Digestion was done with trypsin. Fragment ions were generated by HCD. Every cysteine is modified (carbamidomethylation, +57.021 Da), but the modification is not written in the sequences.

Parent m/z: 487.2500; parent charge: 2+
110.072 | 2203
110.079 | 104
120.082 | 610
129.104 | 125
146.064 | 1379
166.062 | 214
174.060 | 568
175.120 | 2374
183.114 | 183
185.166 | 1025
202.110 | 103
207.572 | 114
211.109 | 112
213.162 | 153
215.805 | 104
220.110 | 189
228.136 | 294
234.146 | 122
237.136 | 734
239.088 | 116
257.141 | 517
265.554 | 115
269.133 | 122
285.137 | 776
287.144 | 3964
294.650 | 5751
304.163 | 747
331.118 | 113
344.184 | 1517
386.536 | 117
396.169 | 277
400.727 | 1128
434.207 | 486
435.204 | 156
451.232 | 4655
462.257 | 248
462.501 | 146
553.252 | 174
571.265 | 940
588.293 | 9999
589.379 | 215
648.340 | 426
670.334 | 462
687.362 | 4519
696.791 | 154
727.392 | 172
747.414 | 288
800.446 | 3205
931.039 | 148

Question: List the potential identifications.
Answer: [+42.0106]-MLVHFER
Match probability: 90%

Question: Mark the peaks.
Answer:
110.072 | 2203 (imm(H))
110.079 | 104 (none)
120.082 | 610 (imm(F))
129.104 | 125 (none)
146.064 | 1379 (a1)
166.062 | 214 (none)
174.060 | 568 (b1)
175.120 | 2374 (y1)
183.114 | 183 (none)
185.166 | 1025 (internal LV-CO)
202.110 | 103 (none)
207.572 | 114 (none)
211.109 | 112 (none)
213.162 | 153 (internal LV)
215.805 | 104 (none)
220.110 | 189 (none)
228.136 | 294 (none)
234.146 | 122 (none)
237.136 | 734 (internal VH)
239.088 | 116 (none)
257.141 | 517 (internal HF-CO)
265.554 | 115 (none)
269.133 | 122 (b2-H2O)
285.137 | 776 (internal HF)
287.144 | 3964 (b2)
294.650 | 5751 (y4(2+))
304.163 | 747 (y2)
331.118 | 113 (none)
344.184 | 1517 (y5(2+))
386.536 | 117 (none)
396.169 | 277 (none)
400.727 | 1128 (y6(2+))
434.207 | 486 (y3-NH3)
435.204 | 156 (none)
451.232 | 4655 (y3)
462.257 | 248 (none)
462.501 | 146 (none)
553.252 | 174 (none)
571.265 | 940 (y4-NH3)
588.293 | 9999 (y4)
589.379 | 215 (none)
648.340 | 426 (none)
670.334 | 462 (none)
687.362 | 4519 (y5)
696.791 | 154 (none)
727.392 | 172 (none)
747.414 | 288 (none)
800.446 | 3205 (y6)
931.039 | 148 (none)